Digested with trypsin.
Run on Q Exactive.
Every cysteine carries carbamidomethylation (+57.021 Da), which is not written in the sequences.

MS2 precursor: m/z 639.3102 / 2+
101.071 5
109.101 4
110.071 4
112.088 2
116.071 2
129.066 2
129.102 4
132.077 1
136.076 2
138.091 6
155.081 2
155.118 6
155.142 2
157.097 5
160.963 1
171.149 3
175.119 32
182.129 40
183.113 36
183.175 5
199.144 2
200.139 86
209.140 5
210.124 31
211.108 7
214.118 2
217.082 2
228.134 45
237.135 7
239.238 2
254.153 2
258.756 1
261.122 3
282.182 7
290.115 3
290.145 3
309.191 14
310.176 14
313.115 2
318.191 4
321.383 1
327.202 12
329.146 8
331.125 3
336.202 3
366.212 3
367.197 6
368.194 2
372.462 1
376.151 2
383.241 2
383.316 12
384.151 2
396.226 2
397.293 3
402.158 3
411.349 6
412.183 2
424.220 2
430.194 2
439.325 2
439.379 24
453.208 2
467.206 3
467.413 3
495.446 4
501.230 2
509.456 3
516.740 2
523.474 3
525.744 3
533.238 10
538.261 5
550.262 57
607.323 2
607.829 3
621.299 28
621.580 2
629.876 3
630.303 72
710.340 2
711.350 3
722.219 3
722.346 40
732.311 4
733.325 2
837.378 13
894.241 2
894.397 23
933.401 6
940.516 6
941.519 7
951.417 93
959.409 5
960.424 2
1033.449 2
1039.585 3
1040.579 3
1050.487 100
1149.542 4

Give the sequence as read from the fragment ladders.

The precursor is at m/z 639.3102, its charge is 2+, and its neutral mass is 1276.606 Da.

The y series goes from the C-terminus, and its starting value is water plus a proton (19.018):
y1 175.119: +156.101 = R
y2 290.145: +115.026 = D
y3 453.208: +163.063 = Y
y4 550.262: +97.054 = P
y5 621.299: +71.037 = A
y6 722.346: +101.047 = T
y7 837.378: +115.032 = D
y8 894.397: +57.019 = G
y9 951.417: +57.020 = G
y10 1050.487: +99.070 = V
y11 1149.542: +99.055 = V
From: last y ion; to: whole peptide (MH+); difference: 128.07 = Q

From the N-terminus, the b series, with one proton (1.007) as its origin:
b2 228.134: +227.127 = a gap consistent with A + R, or L/I + N, or Q + V
b3 327.202: +99.068 = V

Record: peptide QVVGGDTAPYDR, matched; mass 1276.605 Da, calculated.

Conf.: 0.99
Peak labels:
- 175.12: y1
- 290.15: y2
- 453.21: y3
- 550.26: y4
- 621.30: y5
- 722.35: y6
- 837.38: y7
- 894.40: y8
- 951.42: y9
- 1050.49: y10
- 525.74: y10(2+)
- 1149.54: y11
- 228.13: b2
- 327.20: b3
- 533.24: y4-NH3
- 933.40: y9-H2O
- 467.21: y9-H2O(2+)
- 1033.45: y10-NH3
- 516.74: y10-H2O(2+)
- 210.12: b2-H2O
- 211.11: b2-NH3
- 309.19: b3-H2O
- 310.18: b3-NH3
- 366.21: b4-H2O
- 367.20: b4-NH3
- 424.22: b5-NH3
- 538.26: b6-H2O
- 710.34: b8-H2O
- 101.07: a1
- 200.14: a2
- 630.30: precursor-H2O(2+)
- 129.10: internal-VG-CO
- 157.10: internal-VG
- 171.15: internal-VV-CO
- 199.14: internal-VV
- 214.12: internal-VGG
- 217.08: internal-DT
- 261.12: internal-PY
- 329.15: internal-VGGD
- 331.13: internal-GGDT
- 376.15: internal-PYD
- 112.09: immonium R-NH3
- 136.08: immonium Y